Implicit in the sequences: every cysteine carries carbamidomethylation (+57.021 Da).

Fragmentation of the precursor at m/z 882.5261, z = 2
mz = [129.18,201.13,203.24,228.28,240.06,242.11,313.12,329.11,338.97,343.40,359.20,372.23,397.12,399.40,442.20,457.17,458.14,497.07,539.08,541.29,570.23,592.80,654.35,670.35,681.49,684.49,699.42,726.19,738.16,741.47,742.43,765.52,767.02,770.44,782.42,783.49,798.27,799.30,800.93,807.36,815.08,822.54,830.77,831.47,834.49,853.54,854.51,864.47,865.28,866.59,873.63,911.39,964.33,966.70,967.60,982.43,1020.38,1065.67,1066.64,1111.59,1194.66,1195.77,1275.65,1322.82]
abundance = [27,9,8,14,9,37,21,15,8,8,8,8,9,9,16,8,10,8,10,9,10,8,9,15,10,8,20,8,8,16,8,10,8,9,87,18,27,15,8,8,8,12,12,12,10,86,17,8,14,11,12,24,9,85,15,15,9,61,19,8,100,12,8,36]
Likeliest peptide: LQAEKEVLAPQVVLAR, confident
Modifications: none | Chemical formula: C79H138N22O23 | Calculated monoisotopic mass: 1763.0305 Da | Cleavages seen: 10 of 15 | Observed mass: 1763.038 Da | Order not fixed by the main ion series: L1-Q2, P10-V12, L14-R16
Peak assignments: 1194.66 is y11, 782.42 is y7, 853.54 is y8, 966.70 is y9, 1065.67 is y10, 242.11 is b2, 1322.82 is y12, 798.27 is b7, 911.39 is b8, 313.12 is b3, 699.42 is b6, 1066.64 is y10 iso1, 783.49 is y7 iso1, 854.51 is y8 iso1, 442.20 is b4, 967.60 is y9 iso1, 982.43 is b9, 799.30 is b7 iso1, 1195.77 is y11 iso1, 873.63 is prec-H2O^2, 458.14 is y4, 570.23 is b5, 765.52 is y7-NH3, 770.44 is a7, 359.20 is y3

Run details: Sampled organism(s): Sus scrofa domesticus. Sample conditions: strain: Duroc; material: seminal plasma extracellular vesicles; method: nano-LC C18, Orbitrap Fusion Lumos, positive mode, data-dependent acquisition. The proteins underwent trypsin digestion. Tandem mass spectra were obtained by HCD. Fragment tolerance: 0.5 m/z.